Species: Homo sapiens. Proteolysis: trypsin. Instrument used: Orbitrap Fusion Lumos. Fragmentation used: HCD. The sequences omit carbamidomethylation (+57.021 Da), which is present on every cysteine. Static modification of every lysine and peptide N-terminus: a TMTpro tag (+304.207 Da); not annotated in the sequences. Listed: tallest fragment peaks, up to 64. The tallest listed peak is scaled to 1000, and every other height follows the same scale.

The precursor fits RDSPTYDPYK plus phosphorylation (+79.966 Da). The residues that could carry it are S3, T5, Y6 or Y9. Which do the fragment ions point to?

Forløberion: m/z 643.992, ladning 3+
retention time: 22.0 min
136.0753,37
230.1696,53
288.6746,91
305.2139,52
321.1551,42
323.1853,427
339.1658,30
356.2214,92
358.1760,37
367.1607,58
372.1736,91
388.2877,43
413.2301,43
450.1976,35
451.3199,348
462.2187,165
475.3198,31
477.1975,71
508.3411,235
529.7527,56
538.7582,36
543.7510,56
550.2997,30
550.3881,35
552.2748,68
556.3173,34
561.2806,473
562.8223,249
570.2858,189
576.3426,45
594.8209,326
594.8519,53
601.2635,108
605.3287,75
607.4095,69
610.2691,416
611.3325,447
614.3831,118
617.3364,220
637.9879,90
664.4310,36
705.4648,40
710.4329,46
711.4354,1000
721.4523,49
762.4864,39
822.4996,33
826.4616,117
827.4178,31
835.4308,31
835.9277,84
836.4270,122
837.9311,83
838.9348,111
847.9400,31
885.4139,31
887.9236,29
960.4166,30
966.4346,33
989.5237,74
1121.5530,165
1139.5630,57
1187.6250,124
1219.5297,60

The signal assigned to b3^2 at 372.1736 and y7 at 1187.6250 is compatible with S3 and not with T5. The assignment to S3 agrees with b3^2 at 372.1736, y5 at 989.5237 and y7 at 1187.6250, while the assignment to Y6 does not. Ion(s) b7^2 at 610.2691, y3 at 711.4354 and y7 at 1187.6250: match for S3, no match for Y9. The peptide is RDS[Phospho]PTYDPYK; the site is S3.

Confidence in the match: 0.99
Annotation: 451.3199 y1; 614.3831 y2; 711.4354 y3; 356.2214 y3^2; 826.4616 y4; 989.5237 y5; 1187.6250 y7; 576.3426 b2; 288.6746 b2^2; 372.1736 b3^2; 1219.5297 b7; 610.2691 b7^2; 323.1853 b3-H3PO4^2; 462.2187 b5-H2O^2; 543.7510 b6-H2O^2; 1121.5530 b7-H3PO4; 561.2806 b7-H3PO4^2; 601.2635 b7-H2O^2; 611.3325 p-H3PO4^3; 637.9879 p-H2O^3; 477.1975 int PTYD; 136.0753 Y immonium; 305.2139 intact tag